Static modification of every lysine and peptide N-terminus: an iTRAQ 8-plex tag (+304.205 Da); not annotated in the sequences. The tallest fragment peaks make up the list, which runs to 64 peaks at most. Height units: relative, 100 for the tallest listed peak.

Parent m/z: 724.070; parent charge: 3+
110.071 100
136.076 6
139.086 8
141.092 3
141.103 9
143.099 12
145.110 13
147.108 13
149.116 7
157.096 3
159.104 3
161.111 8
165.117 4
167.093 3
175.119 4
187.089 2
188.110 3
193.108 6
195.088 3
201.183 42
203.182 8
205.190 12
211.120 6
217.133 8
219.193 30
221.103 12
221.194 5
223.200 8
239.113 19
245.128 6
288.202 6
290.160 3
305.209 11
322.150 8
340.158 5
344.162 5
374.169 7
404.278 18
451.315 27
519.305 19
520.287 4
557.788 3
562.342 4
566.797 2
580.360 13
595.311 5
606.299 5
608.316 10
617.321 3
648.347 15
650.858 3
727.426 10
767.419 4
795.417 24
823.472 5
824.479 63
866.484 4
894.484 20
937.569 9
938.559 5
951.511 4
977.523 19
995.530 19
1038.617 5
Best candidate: VDEFVTHTLPFEK
Certainty: 0.99
Lower-ranked matches: none close
Formula: C87[13C]14H156N22[15N]2O28; Monoisotopic mass: 2169.1931 Da; Share of listed intensity explained: 65%; Order taken from the database: none
Peak assignments: 110.071 Imm-H, 211.120 internal-TH-CO, 217.133 internal-PF-CO, 221.103 internal-TH-H2O, 239.113 internal-TH, 245.128 internal-PF, 305.209 cleaved tag, 322.150 internal-THT-H2O, 340.158 internal-THT, 374.169 internal-PFE, 404.278 b1, 451.315 y1, 519.305 b2, 557.788 b7-H2O++, 562.342 y2-H2O, 566.797 b7++, 580.360 y2, 608.316 b8-H2O++, 617.321 b8++, 648.347 b3, 727.426 y3, 767.419 a4, 795.417 b4, 824.479 y4, 866.484 a5, 894.484 b5, 937.569 y5, 977.523 b6-H2O, 995.530 b6, 1038.617 y6

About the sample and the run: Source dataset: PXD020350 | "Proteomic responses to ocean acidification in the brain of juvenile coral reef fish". Species of origin: Acanthochromis polyacanthus. Conditions of this sample: material: whole brain; time: juvenile, 5 weeks old; extract: protein, tryptic peptides, SCX fractionated; mixed channels: control and elevated CO2 (short-term, long-term, inter-generational) for sensitive and tolerant parental phenotypes. Proteins were proteolysed with trypsin. The peptides were measured on Q Exactive HF.